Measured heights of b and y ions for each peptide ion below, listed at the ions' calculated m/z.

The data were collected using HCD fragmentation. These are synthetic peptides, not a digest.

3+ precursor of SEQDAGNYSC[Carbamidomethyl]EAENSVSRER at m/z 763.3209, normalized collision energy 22
217.082 310 b2
345.140 120 b3
460.167 110 b4
524.263 30 y9++
531.205 120 b5
588.226 20 b6
588.784 20 y10++
668.799 50 y11++
702.269 20 b7
712.315 260 y12++
793.847 260 y13++
850.868 160 y14++
865.332 20 b8
879.379 1000 y15++
914.898 540 y16++
972.411 830 y17++
1036.440 560 y18++

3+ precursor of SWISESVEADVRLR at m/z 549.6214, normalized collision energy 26
272.190 10 y4++
274.119 360 b2
387.203 30 b3
479.277 10 y8++
522.793 70 y9++
543.373 30 y4
587.315 80 y10++
630.831 710 y11++
687.373 1000 y12++

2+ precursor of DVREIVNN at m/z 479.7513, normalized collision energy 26
133.061 470 y1
215.103 30 b2
247.104 420 y2
307.169 30 b5++
346.172 60 y3
371.204 20 b3
500.246 80 b4
613.330 630 b5
712.399 1000 b6
744.400 60 y6
826.442 610 b7

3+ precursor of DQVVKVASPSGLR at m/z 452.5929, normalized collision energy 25
175.119 122 y1
244.093 915 b2
265.158 976 y5++
288.203 49 y2
308.674 183 y6++
343.161 256 b3
345.224 183 y3
370.719 37 b7++
414.235 98 b8++
432.257 415 y4
442.230 159 b4
457.775 378 y9++
507.309 488 y10++
529.309 1000 y5
556.843 866 y11++
616.341 378 y6
669.393 146 b6
687.378 390 y7
740.430 122 b7
786.447 256 y8
827.462 110 b8
914.542 49 y9

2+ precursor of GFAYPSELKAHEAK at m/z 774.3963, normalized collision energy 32
147.113 40 y1
205.097 590 b2
218.150 120 y2
276.134 1000 b3
439.198 30 b4
484.251 140 y4
506.775 40 y9++
555.289 600 y5
636.833 80 y11++
683.383 110 y6
796.468 80 y7
925.510 60 y8
1012.542 120 y9
1109.595 870 y10
1272.658 30 y11
1330.643 30 b12
1343.695 50 y12